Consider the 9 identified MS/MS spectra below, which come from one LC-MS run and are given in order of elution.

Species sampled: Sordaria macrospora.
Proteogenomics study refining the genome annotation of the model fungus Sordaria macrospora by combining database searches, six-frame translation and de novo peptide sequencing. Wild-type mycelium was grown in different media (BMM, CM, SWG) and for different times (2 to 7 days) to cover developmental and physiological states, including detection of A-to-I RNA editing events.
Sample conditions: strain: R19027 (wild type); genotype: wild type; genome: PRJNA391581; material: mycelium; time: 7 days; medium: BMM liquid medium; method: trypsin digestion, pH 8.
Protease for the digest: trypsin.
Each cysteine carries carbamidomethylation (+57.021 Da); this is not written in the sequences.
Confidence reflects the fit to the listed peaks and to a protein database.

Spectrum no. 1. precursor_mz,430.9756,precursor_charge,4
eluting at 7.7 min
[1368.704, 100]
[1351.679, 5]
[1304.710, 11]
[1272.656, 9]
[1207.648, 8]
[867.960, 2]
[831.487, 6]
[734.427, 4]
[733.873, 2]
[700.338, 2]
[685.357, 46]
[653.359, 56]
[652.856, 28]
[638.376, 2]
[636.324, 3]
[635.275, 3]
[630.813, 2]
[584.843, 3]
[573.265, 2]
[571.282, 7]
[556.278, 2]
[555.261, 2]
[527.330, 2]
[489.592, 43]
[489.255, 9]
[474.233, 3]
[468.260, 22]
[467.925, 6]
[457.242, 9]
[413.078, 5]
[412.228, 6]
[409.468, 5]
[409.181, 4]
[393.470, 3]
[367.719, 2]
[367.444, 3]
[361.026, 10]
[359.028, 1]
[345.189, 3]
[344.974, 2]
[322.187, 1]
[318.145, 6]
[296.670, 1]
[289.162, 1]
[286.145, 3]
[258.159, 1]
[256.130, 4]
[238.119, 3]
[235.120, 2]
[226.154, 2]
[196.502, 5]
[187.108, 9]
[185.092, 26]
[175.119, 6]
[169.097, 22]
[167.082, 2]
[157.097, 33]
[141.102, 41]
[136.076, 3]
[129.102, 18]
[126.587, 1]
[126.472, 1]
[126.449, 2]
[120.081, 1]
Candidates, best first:
1) SPAPPGTRPPKPESM[Oxidation]R - strong
Bond coverage: 7 of 15
From protein: Adenylyl cyclase-associated protein (SMACR_01847, A0A8S9A8E0)
Species: Sordaria macrospora
Measured neutral mass: 1719.873 Da
Annotation: 157.097 a2; 167.082 b2-H2O; 175.119 y1; 185.092 b2; 238.119 b3-H2O; 256.130 b3; 286.145 y5-CH4SO++; 318.145 y5++; 345.189 y3-CH4SO; 409.181 y3; 412.228 internal PGTR; 474.233 y4-CH4SO; 489.255 y13+++; 571.282 y5-CH4SO; 635.275 y5; 636.324 y11++; 1207.648 y11-CH4SO; 1304.710 y12-CH4SO; 1351.679 y12-NH3; 1368.704 y12

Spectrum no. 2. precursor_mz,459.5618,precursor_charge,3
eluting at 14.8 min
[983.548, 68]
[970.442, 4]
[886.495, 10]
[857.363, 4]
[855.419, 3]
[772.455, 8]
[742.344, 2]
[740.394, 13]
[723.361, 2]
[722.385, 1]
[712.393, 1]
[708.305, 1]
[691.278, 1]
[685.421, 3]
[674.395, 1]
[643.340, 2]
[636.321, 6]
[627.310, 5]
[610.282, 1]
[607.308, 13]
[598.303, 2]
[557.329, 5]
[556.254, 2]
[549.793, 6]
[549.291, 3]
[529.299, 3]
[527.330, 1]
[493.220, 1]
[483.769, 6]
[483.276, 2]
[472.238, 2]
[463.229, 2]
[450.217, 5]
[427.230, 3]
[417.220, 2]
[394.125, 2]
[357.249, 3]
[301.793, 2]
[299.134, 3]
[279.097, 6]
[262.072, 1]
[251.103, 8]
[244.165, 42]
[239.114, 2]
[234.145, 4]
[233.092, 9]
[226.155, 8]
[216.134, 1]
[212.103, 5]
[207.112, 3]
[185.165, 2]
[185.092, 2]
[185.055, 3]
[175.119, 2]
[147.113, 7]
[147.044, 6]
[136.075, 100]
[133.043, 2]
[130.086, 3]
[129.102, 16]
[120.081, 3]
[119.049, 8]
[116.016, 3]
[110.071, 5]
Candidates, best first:
1) YDDPNSKAEIPK - very strong
Bond coverage: 10 of 11
From protein: Phosphatidylserine decarboxylase proenzyme 2 (PSD2, A0A8S9A5E1)
Species: Sordaria macrospora
Measured neutral mass: 1375.664 Da
Annotation: 129.102 y1-H2O; 130.086 y1-NH3; 136.075 imm Y; 147.113 y1; 212.103 internal PN; 216.134 internal SK; 226.155 y2-H2O; 244.165 y2; 251.103 a2; 279.097 b2; 299.134 internal PNS; 357.249 y3; 394.125 b3; 427.230 internal PNSK; 483.276 y9-H2O++; 483.769 y9-NH3++; 549.793 y10++; 557.329 y5; 598.303 y11-H2O++; 607.308 y11++; 627.310 internal PNSKAE; 685.421 y6; 772.455 y7; 886.495 y8; 983.548 y9

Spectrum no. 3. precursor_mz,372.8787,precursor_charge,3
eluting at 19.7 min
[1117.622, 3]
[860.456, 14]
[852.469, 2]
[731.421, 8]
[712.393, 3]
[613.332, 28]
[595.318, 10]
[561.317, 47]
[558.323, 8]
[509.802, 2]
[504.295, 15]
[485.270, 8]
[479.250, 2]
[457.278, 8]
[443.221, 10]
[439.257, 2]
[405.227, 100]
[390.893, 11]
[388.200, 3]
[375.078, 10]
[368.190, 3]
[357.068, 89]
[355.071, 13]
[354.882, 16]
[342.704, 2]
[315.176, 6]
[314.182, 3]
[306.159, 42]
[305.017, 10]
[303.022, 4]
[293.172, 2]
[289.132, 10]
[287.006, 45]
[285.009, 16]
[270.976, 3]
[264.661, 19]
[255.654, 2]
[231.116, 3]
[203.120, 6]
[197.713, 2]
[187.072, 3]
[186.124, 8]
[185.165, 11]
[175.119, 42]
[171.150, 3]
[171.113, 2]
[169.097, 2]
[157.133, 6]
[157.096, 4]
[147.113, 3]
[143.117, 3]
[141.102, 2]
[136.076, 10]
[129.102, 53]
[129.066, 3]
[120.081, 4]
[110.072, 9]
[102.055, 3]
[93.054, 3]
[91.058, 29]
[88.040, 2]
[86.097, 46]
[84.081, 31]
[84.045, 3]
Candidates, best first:
1) AGKEGLGVVMR - very strong
Bond coverage: 9 of 10
From protein: RmlD-like substrate binding domain-containing protein (SMACR_03246, A0A8S8ZUG2)
Species: Sordaria macrospora
Measured neutral mass: 1115.614 Da
Annotation: 84.045 imm E-H2O; 84.081 imm K-NH3; 86.097 imm L/I; 102.055 imm E; 120.081 b3-H2O++; 129.066 b2; 129.102 internal GV-CO; 143.117 internal GL-CO; 157.096 internal GV; 171.113 internal GL; 175.119 y1; 186.124 internal GK; 187.072 internal EG; 203.120 y3++; 231.116 internal VM; 289.132 y2-NH3; 306.159 y2; 368.190 b4-H2O; 388.200 y3-NH3; 405.227 y3; 443.221 b5; 504.295 y4; 561.317 y5; 595.318 b7-H2O; 613.332 b7; 712.393 b8; 731.421 y7; 860.456 y8

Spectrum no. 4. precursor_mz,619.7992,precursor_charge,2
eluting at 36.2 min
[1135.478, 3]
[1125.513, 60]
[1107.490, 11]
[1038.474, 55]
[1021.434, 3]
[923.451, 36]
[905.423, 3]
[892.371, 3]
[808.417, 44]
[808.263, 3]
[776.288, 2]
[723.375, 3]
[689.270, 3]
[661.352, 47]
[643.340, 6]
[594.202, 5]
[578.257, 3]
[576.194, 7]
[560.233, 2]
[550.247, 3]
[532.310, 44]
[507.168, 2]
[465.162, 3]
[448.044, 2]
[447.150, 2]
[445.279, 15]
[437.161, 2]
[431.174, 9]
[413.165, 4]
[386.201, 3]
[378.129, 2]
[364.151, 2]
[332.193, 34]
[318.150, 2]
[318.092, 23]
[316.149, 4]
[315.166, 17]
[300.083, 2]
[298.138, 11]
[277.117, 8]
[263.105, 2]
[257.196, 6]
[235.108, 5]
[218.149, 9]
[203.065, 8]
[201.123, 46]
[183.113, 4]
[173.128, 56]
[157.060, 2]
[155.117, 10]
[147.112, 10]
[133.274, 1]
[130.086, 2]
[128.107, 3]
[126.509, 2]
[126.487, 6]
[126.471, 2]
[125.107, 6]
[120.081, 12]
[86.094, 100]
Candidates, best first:
1) LSDDFESINAK - very strong
Bond coverage: 10 of 10
From protein: Hemerythrin-like domain-containing protein (SMACR_12124, A0A8S8ZZ56)
Species: Sordaria macrospora
Measured neutral mass: 1237.584 Da
Annotation: 86.094 imm L/I; 120.081 imm F; 130.086 y1-NH3; 147.112 y1; 173.128 a2; 183.113 b2-H2O; 201.123 b2; 203.065 internal SD; 218.149 y2; 235.108 internal DF-CO; 263.105 internal DF; 277.117 internal FE; 298.138 b3-H2O; 300.083 internal SDD-H2O; 315.166 y3-NH3; 316.149 b3; 318.092 internal SDD; 332.193 y3; 364.151 internal FES; 378.129 internal DDF; 386.201 internal SINA; 413.165 b4-H2O; 431.174 b4; 445.279 y4; 465.162 internal SDDF; 532.310 y5; 550.247 a5; 560.233 b5-H2O; 578.257 b5; 643.340 y6-H2O; 661.352 y6; 689.270 b6-H2O; 808.417 y7; 905.423 y8-H2O; 923.451 y8; 1021.434 b9; 1038.474 y9; 1107.490 y10-H2O; 1125.513 y10

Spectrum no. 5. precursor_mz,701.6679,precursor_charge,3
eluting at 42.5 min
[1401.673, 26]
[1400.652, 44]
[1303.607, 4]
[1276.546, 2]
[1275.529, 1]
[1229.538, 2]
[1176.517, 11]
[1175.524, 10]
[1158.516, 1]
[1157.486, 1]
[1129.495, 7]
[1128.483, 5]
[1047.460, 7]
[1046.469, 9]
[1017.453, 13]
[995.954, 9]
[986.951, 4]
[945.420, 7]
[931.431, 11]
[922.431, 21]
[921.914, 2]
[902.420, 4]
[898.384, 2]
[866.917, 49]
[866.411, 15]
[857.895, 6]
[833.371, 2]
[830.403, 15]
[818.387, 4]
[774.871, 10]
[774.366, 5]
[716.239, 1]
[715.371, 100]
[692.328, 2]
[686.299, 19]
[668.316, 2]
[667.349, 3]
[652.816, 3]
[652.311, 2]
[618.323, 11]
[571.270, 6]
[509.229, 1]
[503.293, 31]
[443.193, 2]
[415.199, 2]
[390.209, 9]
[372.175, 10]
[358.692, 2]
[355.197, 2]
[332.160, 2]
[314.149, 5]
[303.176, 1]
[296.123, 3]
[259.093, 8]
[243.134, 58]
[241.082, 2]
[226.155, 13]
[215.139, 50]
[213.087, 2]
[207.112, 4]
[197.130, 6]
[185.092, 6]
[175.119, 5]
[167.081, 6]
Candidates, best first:
1) IEEPSFPKETDDPDLSQR - very strong
Bond coverage: 15 of 17
From protein: Uncharacterized protein (SMACR_01472, A0A8S8ZQB1)
Species: Sordaria macrospora
Measured neutral mass: 2101.982 Da
Annotation: 167.081 internal PS-H2O; 175.119 y1; 185.092 internal PS; 213.087 internal DP; 215.139 a2; 226.155 internal PK; 241.082 internal EE-H2O; 243.134 b2; 259.093 internal EE; 303.176 y2; 314.149 internal PSF-H2O; 332.160 internal PSF; 355.197 internal PKE; 372.175 b3; 390.209 y3; 503.293 y4; 571.270 b10-NH3++; 618.323 y5; 652.311 y11++; 686.299 b12-NH3++; 692.328 y12-NH3++; 715.371 y6; 774.366 y13++; 830.403 y7; 857.895 y15-NH3++; 866.411 y15++; 921.914 y16-H2O++; 922.431 y16-NH3++; 945.420 y8; 986.951 y17-NH3++; 1046.469 y9; 1157.486 y10-H2O; 1175.524 y10; 1176.517 y10 M+1; 1303.607 y11; 1400.652 y12

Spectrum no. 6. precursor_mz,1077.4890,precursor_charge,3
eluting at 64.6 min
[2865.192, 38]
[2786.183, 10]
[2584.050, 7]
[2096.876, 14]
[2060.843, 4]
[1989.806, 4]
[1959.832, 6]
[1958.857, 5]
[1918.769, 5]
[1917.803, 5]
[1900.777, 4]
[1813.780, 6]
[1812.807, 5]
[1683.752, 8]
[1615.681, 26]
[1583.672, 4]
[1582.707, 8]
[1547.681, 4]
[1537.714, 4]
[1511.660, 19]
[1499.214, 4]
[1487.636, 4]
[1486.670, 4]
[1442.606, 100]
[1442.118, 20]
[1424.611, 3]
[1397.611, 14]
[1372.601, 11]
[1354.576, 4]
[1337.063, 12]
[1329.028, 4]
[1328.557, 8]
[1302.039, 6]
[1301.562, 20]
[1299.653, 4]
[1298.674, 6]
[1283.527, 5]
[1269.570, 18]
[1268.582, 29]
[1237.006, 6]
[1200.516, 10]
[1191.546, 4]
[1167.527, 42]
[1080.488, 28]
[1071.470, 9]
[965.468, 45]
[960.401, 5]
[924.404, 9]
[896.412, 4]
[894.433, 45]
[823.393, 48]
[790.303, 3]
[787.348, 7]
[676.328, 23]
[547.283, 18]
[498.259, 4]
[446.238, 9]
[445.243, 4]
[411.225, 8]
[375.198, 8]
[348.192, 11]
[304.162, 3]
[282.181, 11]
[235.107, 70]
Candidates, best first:
1) SFIPIAESSSDHFETANETSDAAFETAAER - very strong
Bond coverage: 24 of 29
From protein: PH domain-containing protein (SMACR_05397, A0A8S8ZP47)
Species: Sordaria macrospora
Measured neutral mass: 3229.445 Da
Annotation: 235.107 b2; 282.181 internal PIA; 304.162 y2; 348.192 b3; 375.198 y3; 411.225 internal PIAE; 445.243 b4; 446.238 y4; 498.259 internal PIAES; 547.283 y5; 676.328 y6; 823.393 y7; 894.433 y8; 965.468 y9; 1071.470 precursor-H2O+++; 1080.488 y10; 1167.527 y11; 1237.006 y23++; 1268.582 y12; 1269.570 b24-NH3++; 1301.562 y24++; 1328.557 y25-NH3++; 1337.063 y25++; 1397.611 y13; 1442.118 y27++; 1511.660 y14; 1547.681 b14; 1582.707 y15; 1683.752 y16; 1812.807 y17; 1959.832 y18; 2096.876 y19; 2584.050 y24-H2O; 2786.183 y26; 2865.192 y27-H2O

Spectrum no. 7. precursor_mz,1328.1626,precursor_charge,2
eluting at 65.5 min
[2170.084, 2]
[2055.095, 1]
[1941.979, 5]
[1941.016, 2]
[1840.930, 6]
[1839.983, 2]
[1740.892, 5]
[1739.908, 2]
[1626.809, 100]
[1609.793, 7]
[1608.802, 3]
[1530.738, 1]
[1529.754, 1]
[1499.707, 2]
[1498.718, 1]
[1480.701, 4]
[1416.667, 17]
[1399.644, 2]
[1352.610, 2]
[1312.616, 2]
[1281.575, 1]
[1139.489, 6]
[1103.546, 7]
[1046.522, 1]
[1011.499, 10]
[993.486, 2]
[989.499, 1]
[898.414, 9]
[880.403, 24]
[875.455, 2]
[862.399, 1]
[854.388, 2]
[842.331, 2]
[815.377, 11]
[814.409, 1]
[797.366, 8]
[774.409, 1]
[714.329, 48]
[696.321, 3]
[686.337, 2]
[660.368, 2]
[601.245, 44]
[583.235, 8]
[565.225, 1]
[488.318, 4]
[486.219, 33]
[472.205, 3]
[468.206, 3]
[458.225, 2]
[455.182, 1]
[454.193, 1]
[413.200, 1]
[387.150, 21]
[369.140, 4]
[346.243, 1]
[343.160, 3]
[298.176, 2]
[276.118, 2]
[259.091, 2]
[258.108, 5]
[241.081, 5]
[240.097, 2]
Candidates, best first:
1) [Acetyl]-SEQVDLTTIPISPEGGNTNGDAAAKK - very strong
Bond coverage: 17 of 25
From protein: Uncharacterized protein (SMACR_04973, A0A8S8ZAG3)
Species: Sordaria macrospora
Measured neutral mass: 2654.311 Da
Annotation: 240.097 internal EQ-H2O; 241.081 b2-H2O; 258.108 internal EQ; 259.091 b2; 298.176 internal PIS; 343.160 internal QVD; 346.243 y3; 369.140 b3-H2O; 387.150 b3; 458.225 a4; 468.206 b4-H2O; 472.205 internal EQVD; 486.219 b4; 488.318 y5; 583.235 b5-H2O; 601.245 b5; 660.368 y7; 686.337 a6; 696.321 b6-H2O; 714.329 b6; 774.409 y8; 797.366 b7-H2O; 815.377 b7; 875.455 y9; 898.414 b8-H2O; 989.499 y10; 1011.499 b9-H2O; 1046.522 y11; 1103.546 y12; 1312.616 y14-NH3; 1399.644 y15-NH3; 1416.667 y15; 1529.754 y16; 1608.802 y17-H2O; 1609.793 b15; 1626.809 y17; 1840.930 y19; 1941.979 y20; 2170.084 y22

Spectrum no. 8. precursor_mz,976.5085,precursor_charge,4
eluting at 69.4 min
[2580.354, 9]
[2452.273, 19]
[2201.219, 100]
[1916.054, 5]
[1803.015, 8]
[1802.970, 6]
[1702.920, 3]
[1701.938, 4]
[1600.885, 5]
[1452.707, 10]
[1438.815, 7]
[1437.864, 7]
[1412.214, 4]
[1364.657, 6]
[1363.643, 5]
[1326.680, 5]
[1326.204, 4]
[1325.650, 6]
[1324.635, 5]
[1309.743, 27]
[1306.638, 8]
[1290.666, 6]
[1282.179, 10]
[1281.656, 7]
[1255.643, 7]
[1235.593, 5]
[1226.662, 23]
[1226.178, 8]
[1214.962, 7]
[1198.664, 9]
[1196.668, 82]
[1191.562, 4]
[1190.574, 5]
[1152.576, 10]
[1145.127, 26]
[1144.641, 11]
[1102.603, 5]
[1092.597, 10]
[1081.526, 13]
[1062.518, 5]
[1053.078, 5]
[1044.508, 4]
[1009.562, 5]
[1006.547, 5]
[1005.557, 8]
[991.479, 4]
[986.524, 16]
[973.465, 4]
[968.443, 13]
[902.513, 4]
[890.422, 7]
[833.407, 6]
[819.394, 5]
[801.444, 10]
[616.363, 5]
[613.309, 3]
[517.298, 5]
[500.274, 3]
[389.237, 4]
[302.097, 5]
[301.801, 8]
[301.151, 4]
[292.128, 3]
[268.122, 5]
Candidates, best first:
1) VYGGSDGKGFIATAQYSPSTITTYKLPLGQGQVQLEK - very strong
Bond coverage: 19 of 36
From protein: 6-phosphogluconolactonase (SMACR_07732, A0A8S8ZMK4)
Species: Sordaria macrospora
Measured neutral mass: 3902.005 Da
Annotation: 292.128 internal QY; 301.151 internal DGK; 389.237 y3; 500.274 y4-NH3; 517.298 y4; 616.363 y5; 801.444 y7; 968.443 b10; 986.524 y9; 1081.526 b11; 1092.597 y20-NH3++; 1144.641 y21++; 1152.576 b12; 1196.668 y11; 1226.178 y22++; 1235.593 b13-H2O; 1281.656 y23-NH3++; 1306.638 b14-H2O; 1309.743 y12; 1324.635 b14; 1325.650 b14 M+1; 1437.864 y13; 1452.707 b15; 1600.885 y14; 1701.938 y15; 1803.015 y16; 1916.054 y17; 2201.219 y20

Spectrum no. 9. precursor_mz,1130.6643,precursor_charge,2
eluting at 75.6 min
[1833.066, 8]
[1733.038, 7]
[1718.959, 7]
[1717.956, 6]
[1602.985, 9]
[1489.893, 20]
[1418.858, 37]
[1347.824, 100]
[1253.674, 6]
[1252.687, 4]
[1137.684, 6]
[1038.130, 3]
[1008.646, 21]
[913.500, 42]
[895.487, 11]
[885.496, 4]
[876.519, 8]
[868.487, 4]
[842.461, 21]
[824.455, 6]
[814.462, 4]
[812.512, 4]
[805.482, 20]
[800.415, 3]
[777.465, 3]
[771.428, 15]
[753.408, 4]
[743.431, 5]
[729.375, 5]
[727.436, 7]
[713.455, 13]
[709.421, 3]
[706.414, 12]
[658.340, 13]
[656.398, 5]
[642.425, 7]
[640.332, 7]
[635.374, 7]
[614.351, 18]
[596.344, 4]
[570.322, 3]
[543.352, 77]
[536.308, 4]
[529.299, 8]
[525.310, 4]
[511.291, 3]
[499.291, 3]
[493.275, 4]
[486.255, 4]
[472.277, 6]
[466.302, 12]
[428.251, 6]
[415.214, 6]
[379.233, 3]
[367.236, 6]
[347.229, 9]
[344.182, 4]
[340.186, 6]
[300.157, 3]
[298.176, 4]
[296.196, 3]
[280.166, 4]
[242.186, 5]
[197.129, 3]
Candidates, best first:
1) ADIKTELAAPIEPVVAVPVTVK - very strong
Bond coverage: 14 of 21
From protein: Reticulon-like protein (SMACR_00989, A0A8S8ZN34)
Species: Sordaria macrospora
Measured neutral mass: 2259.314 Da
Annotation: 197.129 internal PV; 242.186 internal IK; 280.166 internal PVT-H2O; 296.196 internal PVV; 298.176 internal PVT; 300.157 b3; 340.186 internal PIE; 344.182 internal TEL; 347.229 y3; 367.236 internal PVVA; 428.251 b4; 466.302 internal PVVAV; 472.277 internal IKTE; 511.291 b5-H2O; 529.299 b5; 536.308 internal PIEPV; 543.352 y5; 635.374 internal PIEPVV; 640.332 b6-H2O; 642.425 y6; 658.340 b6; 713.455 y7; 743.431 a7; 753.408 b7-H2O; 771.428 b7; 812.512 y8; 814.462 a8; 824.455 b8-H2O; 842.461 b8; 895.487 b9-H2O; 913.500 b9; 1008.646 y10; 1137.684 y11; 1252.687 b12; 1347.824 y13; 1418.858 y14; 1489.893 y15; 1602.985 y16; 1717.956 b17; 1718.959 b17 M+1; 1833.066 y18